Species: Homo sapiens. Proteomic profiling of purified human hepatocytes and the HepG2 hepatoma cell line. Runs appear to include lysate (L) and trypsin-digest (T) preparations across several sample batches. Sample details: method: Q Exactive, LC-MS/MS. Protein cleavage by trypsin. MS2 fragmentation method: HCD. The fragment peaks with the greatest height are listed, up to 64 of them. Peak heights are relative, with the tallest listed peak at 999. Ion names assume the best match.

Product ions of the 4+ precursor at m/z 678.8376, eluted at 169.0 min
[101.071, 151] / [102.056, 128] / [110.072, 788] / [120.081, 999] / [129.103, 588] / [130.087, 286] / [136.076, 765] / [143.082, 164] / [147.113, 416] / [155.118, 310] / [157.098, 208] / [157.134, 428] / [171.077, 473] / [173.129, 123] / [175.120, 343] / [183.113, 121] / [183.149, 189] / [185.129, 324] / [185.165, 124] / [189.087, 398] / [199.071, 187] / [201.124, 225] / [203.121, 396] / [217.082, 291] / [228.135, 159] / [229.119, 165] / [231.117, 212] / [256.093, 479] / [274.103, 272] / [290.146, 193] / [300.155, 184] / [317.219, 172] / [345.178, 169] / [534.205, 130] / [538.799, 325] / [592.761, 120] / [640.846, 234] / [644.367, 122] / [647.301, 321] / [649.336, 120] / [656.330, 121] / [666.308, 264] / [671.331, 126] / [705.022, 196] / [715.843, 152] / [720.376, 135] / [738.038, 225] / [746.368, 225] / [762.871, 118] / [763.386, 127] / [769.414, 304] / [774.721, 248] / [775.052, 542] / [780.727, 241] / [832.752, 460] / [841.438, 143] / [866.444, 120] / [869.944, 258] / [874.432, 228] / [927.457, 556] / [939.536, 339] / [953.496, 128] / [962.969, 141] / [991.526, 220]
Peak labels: imm. F = 120.081; imm. H = 110.072; y1-H2O = 129.103; b3-H2O = 256.093; y23³⁺ = 832.752; y1 = 147.113; a2 = 189.087; y9 = 939.536; y10²⁺ = 538.799; b2 = 217.082; y1-NH3 = 130.087; b3 = 274.103; y21³⁺ = 780.727; y12²⁺ = 640.846; y20³⁺ = 738.038; y19³⁺ = 705.022; b2-H2O = 199.071; y3 = 317.219; imm. Q = 101.071; imm. E = 102.056; y18³⁺ = 671.331; y24³⁺ = 866.444; y14²⁺ = 762.871
Best hit: N[+0.9840]TGVQVTHNHVEDGFHGAFSFLGLK, confident
Modifications: deamidation on N1
Chemical formula: C122H178N34O37
Calculated mass: 2711.3092 Da
Error: +4.4 ppm
Cleavages seen: 13 of 24
Protein: Arylacetamide deacetylase (AADAC, P22760)